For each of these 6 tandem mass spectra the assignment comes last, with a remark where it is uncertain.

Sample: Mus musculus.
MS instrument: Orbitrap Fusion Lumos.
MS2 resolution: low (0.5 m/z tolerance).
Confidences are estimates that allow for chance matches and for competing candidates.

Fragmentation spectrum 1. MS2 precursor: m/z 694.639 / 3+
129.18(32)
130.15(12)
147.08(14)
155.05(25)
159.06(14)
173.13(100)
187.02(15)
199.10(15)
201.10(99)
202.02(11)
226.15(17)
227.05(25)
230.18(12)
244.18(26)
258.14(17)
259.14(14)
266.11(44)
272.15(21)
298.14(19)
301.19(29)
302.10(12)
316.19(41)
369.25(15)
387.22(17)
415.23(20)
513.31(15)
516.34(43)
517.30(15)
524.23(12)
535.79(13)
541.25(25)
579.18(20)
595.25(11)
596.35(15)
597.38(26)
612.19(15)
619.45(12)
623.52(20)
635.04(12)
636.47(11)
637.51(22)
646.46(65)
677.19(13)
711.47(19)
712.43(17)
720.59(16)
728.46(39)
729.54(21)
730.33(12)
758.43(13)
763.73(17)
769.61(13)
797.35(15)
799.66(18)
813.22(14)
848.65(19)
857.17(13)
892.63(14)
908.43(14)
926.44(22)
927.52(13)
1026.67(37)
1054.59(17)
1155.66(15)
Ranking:
* AEADASGNLTKES(ph)PDTNGPK: 98%
Ion assignments:
m/z 129.18: y1-H2O
m/z 147.08: y1
m/z 173.13: a2
m/z 201.10: b2
m/z 226.15: y2-H2O
m/z 244.18: y2
m/z 272.15: b3
m/z 301.19: y3
m/z 316.19: y6(2+)
m/z 387.22: b4
m/z 415.23: y4
m/z 516.34: y5
m/z 517.30: y5 isotope
m/z 635.04: y12-H3PO4(2+)
m/z 720.59: y14-H3PO4(2+)
m/z 728.46: y7
m/z 729.54: y7 isotope
m/z 769.61: y14(2+)
m/z 797.35: y8-H3PO4
m/z 799.66: y16-H3PO4(2+)
m/z 813.22: y15(2+)
m/z 848.65: y16(2+)
m/z 857.17: y17-H3PO4(2+)
m/z 892.63: y18-H3PO4(2+)
m/z 926.44: y9-H3PO4
m/z 927.52: y9-H3PO4 isotope

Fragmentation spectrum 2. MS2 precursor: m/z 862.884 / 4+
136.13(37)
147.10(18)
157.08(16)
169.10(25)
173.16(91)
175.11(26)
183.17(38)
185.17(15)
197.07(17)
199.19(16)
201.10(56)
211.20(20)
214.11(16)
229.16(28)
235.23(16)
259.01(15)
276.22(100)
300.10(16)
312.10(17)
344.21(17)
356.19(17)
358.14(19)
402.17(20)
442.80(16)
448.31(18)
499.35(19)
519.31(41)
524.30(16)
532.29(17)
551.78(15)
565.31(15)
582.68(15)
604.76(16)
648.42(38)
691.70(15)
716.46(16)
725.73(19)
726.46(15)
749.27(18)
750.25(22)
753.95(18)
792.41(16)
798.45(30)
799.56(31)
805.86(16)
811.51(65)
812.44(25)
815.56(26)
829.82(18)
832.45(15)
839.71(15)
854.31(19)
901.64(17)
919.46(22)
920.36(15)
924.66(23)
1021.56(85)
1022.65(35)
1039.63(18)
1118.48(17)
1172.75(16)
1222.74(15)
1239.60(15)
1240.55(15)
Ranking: no reliable match

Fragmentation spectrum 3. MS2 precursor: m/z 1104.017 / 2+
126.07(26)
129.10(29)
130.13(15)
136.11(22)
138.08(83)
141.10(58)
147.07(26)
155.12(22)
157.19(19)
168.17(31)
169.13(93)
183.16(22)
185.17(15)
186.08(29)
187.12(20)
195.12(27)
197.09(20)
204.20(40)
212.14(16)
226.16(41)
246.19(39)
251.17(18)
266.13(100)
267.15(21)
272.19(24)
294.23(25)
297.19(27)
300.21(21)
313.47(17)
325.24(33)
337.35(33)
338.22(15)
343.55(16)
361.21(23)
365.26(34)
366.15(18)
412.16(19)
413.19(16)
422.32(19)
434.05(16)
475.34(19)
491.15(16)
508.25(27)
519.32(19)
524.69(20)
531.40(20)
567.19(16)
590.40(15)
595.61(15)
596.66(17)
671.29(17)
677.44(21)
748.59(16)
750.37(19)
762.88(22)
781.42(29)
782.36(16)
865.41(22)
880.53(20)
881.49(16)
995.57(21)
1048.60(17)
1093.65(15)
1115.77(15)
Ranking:
* APPVPGAVS(ph)GGSGEVDELFDVK: 60%
* APPVPGAVSGGS(ph)GEVDELFDVK: 40%
Ion assignments for the leading candidate:
m/z 129.10: y1-H2O
m/z 141.10: a2
m/z 147.07: y1
m/z 169.13: b2
m/z 246.19: y2
m/z 266.13: b3
m/z 361.21: y3
m/z 365.26: b4
m/z 508.25: y4
m/z 519.32: b6
m/z 590.40: b7
m/z 671.29: b8-H2O
m/z 750.37: y6
m/z 865.41: y7
m/z 1093.65: y9

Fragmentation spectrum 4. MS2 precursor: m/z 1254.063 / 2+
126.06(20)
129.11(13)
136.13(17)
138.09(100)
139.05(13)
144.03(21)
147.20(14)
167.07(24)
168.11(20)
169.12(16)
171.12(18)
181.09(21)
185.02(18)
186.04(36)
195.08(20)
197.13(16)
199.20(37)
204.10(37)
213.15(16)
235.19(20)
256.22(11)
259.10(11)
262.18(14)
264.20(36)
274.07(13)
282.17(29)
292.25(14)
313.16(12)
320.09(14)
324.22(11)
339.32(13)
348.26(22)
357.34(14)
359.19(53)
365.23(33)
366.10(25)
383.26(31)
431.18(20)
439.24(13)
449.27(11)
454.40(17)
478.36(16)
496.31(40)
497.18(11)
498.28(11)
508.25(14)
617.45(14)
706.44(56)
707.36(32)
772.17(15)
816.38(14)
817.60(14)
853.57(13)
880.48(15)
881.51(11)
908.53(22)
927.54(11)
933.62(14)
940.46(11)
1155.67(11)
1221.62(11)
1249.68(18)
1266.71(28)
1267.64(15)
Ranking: unidentified

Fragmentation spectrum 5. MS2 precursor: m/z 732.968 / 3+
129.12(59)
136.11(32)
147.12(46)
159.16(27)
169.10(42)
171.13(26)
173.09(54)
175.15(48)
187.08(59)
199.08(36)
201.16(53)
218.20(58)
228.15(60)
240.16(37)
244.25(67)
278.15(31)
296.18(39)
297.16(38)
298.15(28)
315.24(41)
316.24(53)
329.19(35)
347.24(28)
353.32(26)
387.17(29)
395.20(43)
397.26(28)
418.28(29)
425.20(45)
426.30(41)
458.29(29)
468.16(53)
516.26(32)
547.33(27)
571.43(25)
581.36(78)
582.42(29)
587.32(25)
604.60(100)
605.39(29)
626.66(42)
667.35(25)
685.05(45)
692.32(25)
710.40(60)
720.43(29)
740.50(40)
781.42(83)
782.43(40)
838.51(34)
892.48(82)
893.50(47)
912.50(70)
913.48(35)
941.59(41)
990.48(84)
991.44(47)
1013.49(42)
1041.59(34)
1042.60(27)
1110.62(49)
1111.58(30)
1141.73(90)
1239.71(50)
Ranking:
* SISHPES(ph)GDPPTMAEGEGYR: 85%
* SIS(ph)HPESGDPPTMAEGEGYR: 10%
Ion assignments for the leading candidate:
m/z 136.11: immonium Y
m/z 175.15: y1
m/z 201.16: b2
m/z 395.20: y3
m/z 397.26: a4
m/z 425.20: b4
m/z 581.36: y5
m/z 582.42: y5 isotope
m/z 604.60: y11(2+)
m/z 692.32: y6-H2O
m/z 710.40: y6
m/z 720.43: b7-H3PO4
m/z 781.42: y7
m/z 782.43: y7 isotope
m/z 838.51: y15(2+)
m/z 892.48: b9-H3PO4
m/z 893.50: b9-H3PO4 isotope
m/z 912.50: y8
m/z 913.48: y8 isotope
m/z 990.48: b9
m/z 991.44: b9 isotope
m/z 1013.49: y9
m/z 1110.62: y10
m/z 1111.58: y10 isotope

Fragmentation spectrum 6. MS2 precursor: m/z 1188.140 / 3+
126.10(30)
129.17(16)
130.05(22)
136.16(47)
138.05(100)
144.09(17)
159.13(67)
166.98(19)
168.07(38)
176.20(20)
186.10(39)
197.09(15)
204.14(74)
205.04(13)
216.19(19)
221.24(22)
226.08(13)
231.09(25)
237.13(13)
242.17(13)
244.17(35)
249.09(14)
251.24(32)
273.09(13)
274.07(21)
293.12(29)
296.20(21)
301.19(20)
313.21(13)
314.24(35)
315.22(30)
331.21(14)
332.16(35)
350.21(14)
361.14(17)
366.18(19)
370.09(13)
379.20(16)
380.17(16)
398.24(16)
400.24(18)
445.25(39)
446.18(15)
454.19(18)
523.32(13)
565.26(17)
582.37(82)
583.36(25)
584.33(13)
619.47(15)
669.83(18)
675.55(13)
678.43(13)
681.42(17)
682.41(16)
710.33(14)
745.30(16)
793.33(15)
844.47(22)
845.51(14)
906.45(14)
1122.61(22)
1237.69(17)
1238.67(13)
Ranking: not identified